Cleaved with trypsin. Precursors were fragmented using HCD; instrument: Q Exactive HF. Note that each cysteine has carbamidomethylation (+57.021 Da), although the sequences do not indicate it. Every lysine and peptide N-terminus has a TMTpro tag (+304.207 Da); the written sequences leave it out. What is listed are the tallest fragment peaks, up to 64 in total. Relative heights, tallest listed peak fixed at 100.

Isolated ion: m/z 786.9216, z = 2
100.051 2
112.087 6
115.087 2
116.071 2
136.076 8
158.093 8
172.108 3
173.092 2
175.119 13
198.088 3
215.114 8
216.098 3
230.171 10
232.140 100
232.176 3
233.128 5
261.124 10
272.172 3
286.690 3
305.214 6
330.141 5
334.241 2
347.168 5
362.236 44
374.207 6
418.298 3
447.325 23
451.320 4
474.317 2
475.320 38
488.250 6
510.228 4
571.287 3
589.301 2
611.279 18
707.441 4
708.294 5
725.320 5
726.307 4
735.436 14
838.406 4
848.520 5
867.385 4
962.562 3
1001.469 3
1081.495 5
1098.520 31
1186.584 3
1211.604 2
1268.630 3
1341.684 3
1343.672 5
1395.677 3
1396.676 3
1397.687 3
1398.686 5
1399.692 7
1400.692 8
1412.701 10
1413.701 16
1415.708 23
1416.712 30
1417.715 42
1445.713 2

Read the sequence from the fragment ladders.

Charge 2+ and m/z 786.9216 put the neutral mass of the precursor at 1571.829 Da.

y series, read from the C-terminus, beginning at water plus a proton (19.018):
y1 175.119: +156.101 = R
y2 232.140: +57.021 = G
y3 347.168: +115.028 = D
y4 510.228: +163.060 = Y
y5 611.279: +101.051 = T
y6 725.320: +114.041 = N
y7 838.406: +113.086 = L/I
y8 1001.469: +163.063 = Y
y9 1098.520: +97.051 = P
y10 1211.604: +113.084 = L/I
MH+ exceeds the last y ion by 361.23, corresponding to G with the terminal +304.21

b ladder, read from the N-terminal end, beginning with a proton (1.007):
b1 362.236: +361.229 = G with the terminal +304.21
b2 475.320: +113.084 = L/I
b4 735.436: +260.116 = a gap that may be L/I + M(+15.99), or P + Y (this step gives no order)
b5 848.520: +113.084 = L/I
b6 962.562: +114.042 = N

Match = GIPYLNTYDGR, mass (calc.) = 1571.827 Da. These steps cannot tell L from I.

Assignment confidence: 99%
Peaks accounted for: Imm-R-NH3 112.087, Imm-Y 136.076, y1-NH3 158.093, y1 175.119, int. NT-H2O 198.088, y2-NH3 215.114, int. NT 216.098, y2 232.140, int. PY-CO 233.128, int. PY 261.124, cleaved tag 305.214, y3-NH3 330.141, a1 334.241, y3 347.168, b1 362.236, int. IPY 374.207, a2 447.325, b2 475.320, int. PYLN 488.250, y4 510.228, int. PYLNT 589.301, y5 611.279, a4 707.441, y6-NH3 708.294, y6 725.320, b4 735.436, y7 838.406, b5 848.520, b6 962.562, y8 1001.469, y9-NH3 1081.495, y9 1098.520, y10 1211.604